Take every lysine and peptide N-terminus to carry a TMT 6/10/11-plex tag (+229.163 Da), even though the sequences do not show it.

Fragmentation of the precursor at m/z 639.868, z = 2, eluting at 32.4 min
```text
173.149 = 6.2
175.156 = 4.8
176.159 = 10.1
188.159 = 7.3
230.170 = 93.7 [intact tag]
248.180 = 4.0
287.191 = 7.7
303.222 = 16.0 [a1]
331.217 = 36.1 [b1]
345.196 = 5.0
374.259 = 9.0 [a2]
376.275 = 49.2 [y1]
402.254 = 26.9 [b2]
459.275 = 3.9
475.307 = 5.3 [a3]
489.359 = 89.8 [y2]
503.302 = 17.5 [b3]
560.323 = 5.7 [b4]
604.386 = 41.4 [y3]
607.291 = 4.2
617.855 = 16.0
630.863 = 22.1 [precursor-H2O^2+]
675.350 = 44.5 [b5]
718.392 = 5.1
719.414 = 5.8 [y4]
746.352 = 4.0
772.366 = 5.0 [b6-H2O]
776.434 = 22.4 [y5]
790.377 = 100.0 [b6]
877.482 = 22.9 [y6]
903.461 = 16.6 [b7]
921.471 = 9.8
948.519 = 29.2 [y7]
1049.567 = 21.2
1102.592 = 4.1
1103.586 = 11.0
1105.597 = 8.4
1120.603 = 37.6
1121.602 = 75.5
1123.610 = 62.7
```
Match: TATGDDIK
ID confidence: 99%
Modified residues: only the fixed ones; Molecular formula: C49[13C]8H97N11[15N]2O19; Explained intensity: 68%; Cleavages seen: 7 of 7; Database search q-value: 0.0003; Neutral mass: 1277.721 Da; Residues whose order the peaks leave open: none

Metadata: Source species: Drosophila melanogaster. The peptides result from digestion with trypsin. Mass spectrometer: Orbitrap Fusion. Fragmentation method: HCD.